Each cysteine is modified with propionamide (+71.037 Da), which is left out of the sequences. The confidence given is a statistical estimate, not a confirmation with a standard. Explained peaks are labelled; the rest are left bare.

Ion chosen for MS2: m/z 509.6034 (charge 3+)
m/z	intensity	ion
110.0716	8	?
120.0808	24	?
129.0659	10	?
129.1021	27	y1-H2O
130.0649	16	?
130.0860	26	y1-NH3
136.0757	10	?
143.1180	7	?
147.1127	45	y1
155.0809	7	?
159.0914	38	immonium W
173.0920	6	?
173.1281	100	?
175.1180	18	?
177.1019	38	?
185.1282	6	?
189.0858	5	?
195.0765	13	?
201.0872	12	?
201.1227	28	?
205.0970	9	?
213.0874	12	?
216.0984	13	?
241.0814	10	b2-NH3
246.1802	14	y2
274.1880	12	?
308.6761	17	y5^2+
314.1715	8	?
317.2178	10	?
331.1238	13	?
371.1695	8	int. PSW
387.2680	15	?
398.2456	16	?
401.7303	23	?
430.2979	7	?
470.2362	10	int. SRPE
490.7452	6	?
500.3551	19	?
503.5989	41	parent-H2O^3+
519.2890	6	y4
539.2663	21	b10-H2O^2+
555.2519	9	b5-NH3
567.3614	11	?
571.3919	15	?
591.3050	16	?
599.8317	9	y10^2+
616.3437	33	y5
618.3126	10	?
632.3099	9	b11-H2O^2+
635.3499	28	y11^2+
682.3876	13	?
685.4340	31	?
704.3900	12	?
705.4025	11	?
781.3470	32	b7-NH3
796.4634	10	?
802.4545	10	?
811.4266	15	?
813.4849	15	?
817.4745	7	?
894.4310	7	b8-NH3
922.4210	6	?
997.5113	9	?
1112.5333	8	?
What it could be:
- QEASRPELPSWVK (confidence 99%)
Modifications: none | Chemical formula: C68H107N19O21 | Precursor mass error: -0.3 ppm | Matched intensity: 37% | Bond coverage: 6 of 12 | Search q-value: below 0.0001 | Protein match: Paralemmin 3 (PALM3, A0A3Q1LZW1) | Protein's organism: Bos taurus | Precursor neutral mass: 1525.788 Da | Order taken from the database: Q1-E2, S4-L8, S10-W11
Looks chimeric with: SLTNDWEDHLAVK (3+), giving b2 201.1227, y3 317.2178, y5 567.3614, y6 682.3876, y7 811.4266, y8 997.5113, y9 1112.5333

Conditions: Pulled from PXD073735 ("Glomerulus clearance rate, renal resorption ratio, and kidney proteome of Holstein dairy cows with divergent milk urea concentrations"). The material is from Bos taurus. Sample conditions: strain: German Holstein; material: kidney cortex and medulla; medium: total mixed ration, 15% crude protein. Protease for the digest: trypsin. Data were collected on Q Exactive HF.